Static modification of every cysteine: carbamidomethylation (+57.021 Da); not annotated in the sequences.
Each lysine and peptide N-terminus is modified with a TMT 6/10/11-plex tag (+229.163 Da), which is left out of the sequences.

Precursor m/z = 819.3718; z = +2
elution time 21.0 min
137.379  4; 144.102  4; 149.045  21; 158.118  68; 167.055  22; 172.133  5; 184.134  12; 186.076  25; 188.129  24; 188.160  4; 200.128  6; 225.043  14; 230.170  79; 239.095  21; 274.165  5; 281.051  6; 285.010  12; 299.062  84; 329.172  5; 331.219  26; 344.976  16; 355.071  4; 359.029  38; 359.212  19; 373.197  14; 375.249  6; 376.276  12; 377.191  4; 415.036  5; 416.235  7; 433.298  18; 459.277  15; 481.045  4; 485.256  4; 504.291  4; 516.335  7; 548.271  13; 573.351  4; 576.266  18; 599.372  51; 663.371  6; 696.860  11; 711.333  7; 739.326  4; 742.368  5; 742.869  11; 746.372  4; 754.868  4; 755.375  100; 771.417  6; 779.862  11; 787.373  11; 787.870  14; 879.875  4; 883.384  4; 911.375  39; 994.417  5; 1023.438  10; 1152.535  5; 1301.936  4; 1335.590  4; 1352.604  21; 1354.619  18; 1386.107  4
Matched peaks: 376.276 y1 +K, 433.298 y2 +G, 359.212 b1 +E, 416.235 b2 +G, 576.266 b3 +C, 739.326 b4 +Y, 911.375 b6 +GD, 516.335 y3-64, 663.371 y4-64, 994.417 b7-64, 331.219 a1, 548.271 a3, 711.333 a4, 883.384 a6, 787.373 p-64^2+, 230.170 intact tag, 787.870 p-64^2+ isotope
First choice: EGCYGDM[+15.9949]M[+15.9949]GK
Probability correct: 0.99
Modifications: oxidation on M7 and oxidation on M8
Monoisotopic mass: 1636.7301 Da
Precursor error: -0.6 ppm
Intensity explained: 28%
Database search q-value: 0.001
Protein: Versican core protein (Vcan, Q62059)
Protein positions: 215-224
Taxon: Mus musculus
Neutral mass: 1636.729 Da

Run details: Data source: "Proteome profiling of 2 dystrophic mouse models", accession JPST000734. Organism of origin: Mus musculus. Experimental condition: strain: C57BL/6 background; material: tibialis anterior muscle; health: mixed: healthy and Duchenne muscular dystrophy models; time: 80 weeks of age; multiplexed genotypes: wild type, mdx, mdx52 (3 mice each); fraction: IEF fraction 34. Digestion protease: trypsin. Setup: Q Exactive, HCD.